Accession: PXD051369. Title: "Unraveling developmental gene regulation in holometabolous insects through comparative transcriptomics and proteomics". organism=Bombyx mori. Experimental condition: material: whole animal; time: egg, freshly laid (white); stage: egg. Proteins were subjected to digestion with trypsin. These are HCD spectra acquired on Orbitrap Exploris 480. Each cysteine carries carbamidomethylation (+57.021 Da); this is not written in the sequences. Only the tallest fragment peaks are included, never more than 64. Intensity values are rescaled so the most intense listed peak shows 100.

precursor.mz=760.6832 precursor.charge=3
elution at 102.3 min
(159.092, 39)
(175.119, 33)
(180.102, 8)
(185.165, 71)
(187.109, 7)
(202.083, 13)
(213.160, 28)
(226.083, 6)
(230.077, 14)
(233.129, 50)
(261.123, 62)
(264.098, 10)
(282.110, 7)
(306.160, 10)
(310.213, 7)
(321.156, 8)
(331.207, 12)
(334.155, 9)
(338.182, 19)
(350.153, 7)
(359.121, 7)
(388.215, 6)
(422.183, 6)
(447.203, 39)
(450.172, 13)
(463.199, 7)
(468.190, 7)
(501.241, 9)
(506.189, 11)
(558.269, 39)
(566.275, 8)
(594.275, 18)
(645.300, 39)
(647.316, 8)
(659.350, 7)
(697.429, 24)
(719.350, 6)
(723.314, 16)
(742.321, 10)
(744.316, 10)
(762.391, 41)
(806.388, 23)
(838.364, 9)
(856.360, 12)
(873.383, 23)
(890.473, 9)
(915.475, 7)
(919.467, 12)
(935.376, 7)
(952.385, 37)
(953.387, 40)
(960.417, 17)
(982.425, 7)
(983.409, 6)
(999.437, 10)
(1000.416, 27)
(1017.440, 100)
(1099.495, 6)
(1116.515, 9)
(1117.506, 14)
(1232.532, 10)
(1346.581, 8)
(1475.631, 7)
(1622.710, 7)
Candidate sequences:
1) VLPYWFENDVGSNNSGYYR: 99%
Precursor error: -0.3 ppm; Share of listed intensity explained: 67%; Backbone bonds with an ion: 12 of 18; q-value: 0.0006; Order not shown by the fragments: V1-L2, Y4-W5, F6-D9
Assigned peaks:
(159.092, 39) = W immonium
(175.119, 33) = y1
(180.102, 8) = unknown
(185.165, 71) = a2
(187.109, 7) = unknown
(202.083, 13) = int(SN)
(213.160, 28) = b2
(226.083, 6) = unknown
(230.077, 14) = int(ND)
(233.129, 50) = int(PY-CO)
(261.123, 62) = int(PY)
(264.098, 10) = unknown
(282.110, 7) = unknown
(306.160, 10) = int(WF-CO)
(310.213, 7) = b3
(321.156, 8) = y2-NH3
(331.207, 12) = unknown
(334.155, 9) = int(WF)
(338.182, 19) = y2
(350.153, 7) = int(YW)
(359.121, 7) = int(END)
(388.215, 6) = unknown
(422.183, 6) = unknown
(447.203, 39) = int(PYW)
(450.172, 13) = unknown
(463.199, 7) = int(WFE)
(468.190, 7) = unknown
(501.241, 9) = y3
(506.189, 11) = int(FEND)
(558.269, 39) = y4
(566.275, 8) = unknown
(594.275, 18) = int(PYWF)
(645.300, 39) = y5
(647.316, 8) = unknown
(659.350, 7) = b5
(697.429, 24) = unknown
(719.350, 6) = unknown
(723.314, 16) = int(PYWFE)
(742.321, 10) = y6-NH3
(744.316, 10) = unknown
(762.391, 41) = unknown
(806.388, 23) = unknown
(838.364, 9) = unknown
(856.360, 12) = y7-NH3
(873.383, 23) = y7
(890.473, 9) = unknown
(915.475, 7) = unknown
(919.467, 12) = unknown
(935.376, 7) = unknown
(952.385, 37) = unknown
(953.387, 40) = unknown
(960.417, 17) = y8
(982.425, 7) = unknown
(983.409, 6) = unknown
(999.437, 10) = y9-H2O
(1000.416, 27) = y9-NH3
(1017.440, 100) = y9
(1099.495, 6) = y10-NH3
(1116.515, 9) = y10
(1117.506, 14) = unknown
(1232.532, 10) = unknown
(1346.581, 8) = unknown
(1475.631, 7) = unknown
(1622.710, 7) = unknown